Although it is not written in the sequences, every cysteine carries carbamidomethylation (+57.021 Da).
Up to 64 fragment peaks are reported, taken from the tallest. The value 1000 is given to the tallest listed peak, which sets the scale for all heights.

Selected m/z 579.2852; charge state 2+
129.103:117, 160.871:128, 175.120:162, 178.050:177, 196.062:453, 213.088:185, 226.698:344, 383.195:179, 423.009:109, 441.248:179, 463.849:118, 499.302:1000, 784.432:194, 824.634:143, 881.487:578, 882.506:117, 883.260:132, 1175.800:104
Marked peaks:
y1 175.120
y4 499.302
y7 784.432
y8 881.487
y8^2 441.248
b2-CH4SO 213.088
int. PGLD 383.195
Likeliest peptide: EM[Oxidation]PGLDPNLR (confidence 90%)
Mods: oxidation on M2; Theoretical neutral mass: 1156.5547 Da; Precursor mass error: +1.0 ppm; Matched intensity: 56%; Bond coverage: 4 of 9; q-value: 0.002; Observed mass: 1156.556 Da; Stretches of unproven order: E1-M2, G4-D6, P7-L9

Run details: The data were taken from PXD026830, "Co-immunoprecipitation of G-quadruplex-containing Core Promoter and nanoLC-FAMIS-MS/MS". Source organism: Homo sapiens. The study asks how G-quadruplex structures in core promoter DNA influence transcription by identifying nuclear proteins that bind a biotin-labeled G4-forming core promoter DNA. Pull-downs with HEK293T nuclear extract were done with or without the G4-stabilizing ligand TMPyP4 (20 µM). Recorded for this sample: strain: HEK293T; material: nuclear extract; extract: pull-down with biotinylated G4-containing core promoter DNA; treatment: TMPyP4; dose: 20 µM. Digestion: trypsin. Fragmentation: HCD; instrument: Orbitrap Exploris 480.